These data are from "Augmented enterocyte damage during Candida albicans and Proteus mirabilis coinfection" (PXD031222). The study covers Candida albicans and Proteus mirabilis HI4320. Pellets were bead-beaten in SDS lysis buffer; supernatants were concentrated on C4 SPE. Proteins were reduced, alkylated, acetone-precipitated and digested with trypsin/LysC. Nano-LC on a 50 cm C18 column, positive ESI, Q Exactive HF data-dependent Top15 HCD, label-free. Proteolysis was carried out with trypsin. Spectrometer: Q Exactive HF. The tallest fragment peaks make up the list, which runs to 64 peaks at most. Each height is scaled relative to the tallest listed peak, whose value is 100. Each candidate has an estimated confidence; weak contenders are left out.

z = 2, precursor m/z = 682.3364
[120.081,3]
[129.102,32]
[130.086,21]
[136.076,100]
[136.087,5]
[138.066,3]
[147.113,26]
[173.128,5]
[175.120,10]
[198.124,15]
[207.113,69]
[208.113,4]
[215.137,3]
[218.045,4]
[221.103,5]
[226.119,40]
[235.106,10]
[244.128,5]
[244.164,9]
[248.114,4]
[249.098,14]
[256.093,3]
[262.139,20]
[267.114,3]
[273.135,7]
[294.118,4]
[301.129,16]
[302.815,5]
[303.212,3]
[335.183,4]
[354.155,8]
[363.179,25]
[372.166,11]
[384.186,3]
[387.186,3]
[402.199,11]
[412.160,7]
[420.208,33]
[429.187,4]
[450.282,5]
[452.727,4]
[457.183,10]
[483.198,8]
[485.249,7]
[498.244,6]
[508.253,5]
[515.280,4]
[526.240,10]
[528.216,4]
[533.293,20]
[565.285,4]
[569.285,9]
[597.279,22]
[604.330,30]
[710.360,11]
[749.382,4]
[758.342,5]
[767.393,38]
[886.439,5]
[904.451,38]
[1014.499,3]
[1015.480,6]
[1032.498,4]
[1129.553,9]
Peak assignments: y1 +K (147.11); y2 +D (262.14); y4 +GT (420.21); y5 +I (533.29); y6 +A (604.33); y7 +Y (767.39); y8 +H (904.45); y8(2+) (452.73); y10 +PQ (1129.55); y10(2+) (565.29); b2 +AY (235.11); b5 +PQH (597.28); y1-18 (129.10); y1-17 (130.09); y2-18 (244.13); y4-18 (402.20); y5-18 (515.28); y7-18 (749.38); y8-18 (886.44); y9-18 (1014.50); y9-17 (1015.48); a2 (207.11); a5 (569.29); int. PQ-28 (198.12); int. PQ (226.12); int. HY-28 (273.14); int. HY (301.13); int. PQH (363.18); int. HYA (372.17); int. IGTD (387.19); int. QHY (429.19); int. HYAI (485.25); int. YPQH (526.24); int. PQHYAI (710.36); imm Y (136.08)
Rank 1: AYPQHYAIGTDK
Chance of being right: 99%
Other candidates: none in contention
Modifications: none
Formula: C62H90N16O19
Bond coverage: 8 of 11
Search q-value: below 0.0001
Protein: Dipeptidase (PMI0803, B4ET72)
Residues: 383-394
Precursor neutral mass: 1362.658 Da
Stretches of unproven order: A1-Y2, P3-Q4, G9-T10